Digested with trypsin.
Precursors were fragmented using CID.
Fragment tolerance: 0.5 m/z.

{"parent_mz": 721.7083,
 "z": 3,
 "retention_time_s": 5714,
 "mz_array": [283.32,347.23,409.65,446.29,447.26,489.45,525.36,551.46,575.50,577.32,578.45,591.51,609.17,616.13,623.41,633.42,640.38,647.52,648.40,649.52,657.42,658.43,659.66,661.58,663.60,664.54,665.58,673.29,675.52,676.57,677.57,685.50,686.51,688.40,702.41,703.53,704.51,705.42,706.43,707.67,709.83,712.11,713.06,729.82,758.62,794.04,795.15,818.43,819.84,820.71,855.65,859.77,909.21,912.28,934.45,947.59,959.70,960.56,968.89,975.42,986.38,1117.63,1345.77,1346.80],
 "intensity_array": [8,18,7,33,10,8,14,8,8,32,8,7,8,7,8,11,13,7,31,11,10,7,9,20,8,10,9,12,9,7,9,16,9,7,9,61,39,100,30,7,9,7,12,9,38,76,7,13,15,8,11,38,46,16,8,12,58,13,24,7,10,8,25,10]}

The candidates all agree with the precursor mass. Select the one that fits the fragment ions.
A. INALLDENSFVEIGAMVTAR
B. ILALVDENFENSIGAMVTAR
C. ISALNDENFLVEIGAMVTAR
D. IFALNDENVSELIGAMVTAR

(A)
Matching b and y ions: 14 for A, 9 for B, 10 for C and 10 for D.

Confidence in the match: 99%
Ions assigned:
* 705.42 = y7
* 794.04 = b15^2
* 959.70 = b18^2
* 909.21 = b17^2
* 859.77 = b16^2
* 758.62 = b14^2
* 446.29 = y4
* 577.32 = y5
* 648.40 = y6
* 706.43 = y7+i
* 1345.77 = b12
* 968.89 = y18^2
* 347.23 = y3
* 819.84 = y15^2
* 525.36 = b5
* 818.43 = y8
* 640.38 = b6
* 673.29 = b12^2
* 947.59 = y9
* 649.52 = y6+i
* 447.26 = y4+i
* 1346.80 = b12+i
* 664.54 = b12-H2O^2
* 729.82 = b13^2
* 578.45 = y5+i
* 623.41 = b6-NH3
* 609.17 = b11^2
* 1117.63 = b10
* 688.40 = y7-NH3
* 409.65 = y8^2